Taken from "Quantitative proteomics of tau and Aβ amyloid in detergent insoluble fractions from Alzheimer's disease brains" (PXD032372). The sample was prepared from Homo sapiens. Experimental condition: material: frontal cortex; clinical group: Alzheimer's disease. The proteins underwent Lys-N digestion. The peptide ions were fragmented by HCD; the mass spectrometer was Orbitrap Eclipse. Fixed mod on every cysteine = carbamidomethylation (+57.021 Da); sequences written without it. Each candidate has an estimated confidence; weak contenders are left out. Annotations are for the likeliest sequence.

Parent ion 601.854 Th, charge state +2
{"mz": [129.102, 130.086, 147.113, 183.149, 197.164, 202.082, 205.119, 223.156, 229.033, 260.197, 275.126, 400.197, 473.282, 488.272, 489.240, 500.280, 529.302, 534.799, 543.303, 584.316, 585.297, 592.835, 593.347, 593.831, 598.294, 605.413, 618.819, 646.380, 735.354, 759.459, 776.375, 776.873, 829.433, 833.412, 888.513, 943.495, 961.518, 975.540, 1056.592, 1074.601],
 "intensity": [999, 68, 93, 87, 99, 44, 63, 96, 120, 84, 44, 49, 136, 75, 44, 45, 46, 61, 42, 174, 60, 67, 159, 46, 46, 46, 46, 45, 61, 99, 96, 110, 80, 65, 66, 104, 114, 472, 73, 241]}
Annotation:
129.102 → y1-H2O
130.086 → y1-NH3
147.113 → y1
260.197 → y2
488.272 → y8++
500.280 → y4-H2O
529.302 → y9-NH3++
593.347 → parent-NH3++
646.380 → y5
759.459 → y6
888.513 → y7
943.495 → b8
975.540 → y8
1056.592 → b9
1074.601 → y9
Best match: KVSELKEELK (0.99)
Modified residues: none; Elemental formula: C53H95N13O18; Calculated mass: 1201.6918 Da; Intensity explained: 58%; Backbone bonds with an ion: 7 of 9; Measured neutral mass: 1201.693 Da; Order not fixed by the main ion series: K6-E8